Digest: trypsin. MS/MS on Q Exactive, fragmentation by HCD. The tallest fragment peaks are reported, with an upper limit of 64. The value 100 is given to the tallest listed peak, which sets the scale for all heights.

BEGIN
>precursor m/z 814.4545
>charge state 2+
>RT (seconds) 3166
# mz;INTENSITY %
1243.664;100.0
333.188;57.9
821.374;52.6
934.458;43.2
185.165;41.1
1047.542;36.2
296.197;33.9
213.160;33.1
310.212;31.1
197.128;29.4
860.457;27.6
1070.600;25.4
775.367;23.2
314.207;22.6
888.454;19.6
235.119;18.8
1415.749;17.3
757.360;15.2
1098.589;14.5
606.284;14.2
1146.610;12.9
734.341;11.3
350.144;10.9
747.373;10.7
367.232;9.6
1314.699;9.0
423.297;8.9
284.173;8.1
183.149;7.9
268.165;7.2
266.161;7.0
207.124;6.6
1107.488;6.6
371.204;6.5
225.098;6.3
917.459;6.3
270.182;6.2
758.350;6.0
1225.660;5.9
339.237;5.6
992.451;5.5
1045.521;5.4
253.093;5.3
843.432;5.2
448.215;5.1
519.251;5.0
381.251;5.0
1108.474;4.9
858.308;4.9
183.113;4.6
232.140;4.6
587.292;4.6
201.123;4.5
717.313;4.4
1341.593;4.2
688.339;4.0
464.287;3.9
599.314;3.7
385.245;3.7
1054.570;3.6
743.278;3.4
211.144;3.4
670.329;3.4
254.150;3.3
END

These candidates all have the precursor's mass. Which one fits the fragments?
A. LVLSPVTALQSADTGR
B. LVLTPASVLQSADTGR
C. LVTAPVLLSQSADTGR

Candidate C. b and y ions that find a matching peak: 8 for A, 8 for B and 16 for C.

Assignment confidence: 0.99
Peak assignments: 232.140 -> y2+, 333.188 -> y3+, 448.215 -> y4+, 519.251 -> y5+, 606.284 -> y6+, 734.341 -> y7+, 821.374 -> y8+, 934.458 -> y9+, 1047.542 -> y10+, 1146.610 -> y11+, 1243.664 -> y12+, 1314.699 -> y13+, 1415.749 -> y14+, 213.160 -> b2+, 314.207 -> b3+, 385.245 -> b4+, 717.313 -> y7-NH3+, 1225.660 -> y12-H2O+, 296.197 -> b3-H2O+, 367.232 -> b4-H2O+, 464.287 -> b5-H2O+, 185.165 -> a2+, 183.113 -> int. VT-H2O, 197.128 -> int. PV, 201.123 -> int. VT, 268.165 -> int. APV, 310.212 -> int. PVL, 381.251 -> int. APVL, 423.297 -> int. PVLL
Probably co-isolated: RSGTAGGTSIPLPHDFMDDLSHK (3+, m/z 813.73): 284.173 -> y2+, 371.204 -> y3+, 587.292 -> b7+, 599.314 -> y5+, 688.339 -> b8+, 775.367 -> b9+, 888.454 -> b10+, 992.451 -> y8+, 1098.589 -> b12+, 1341.593 -> y11+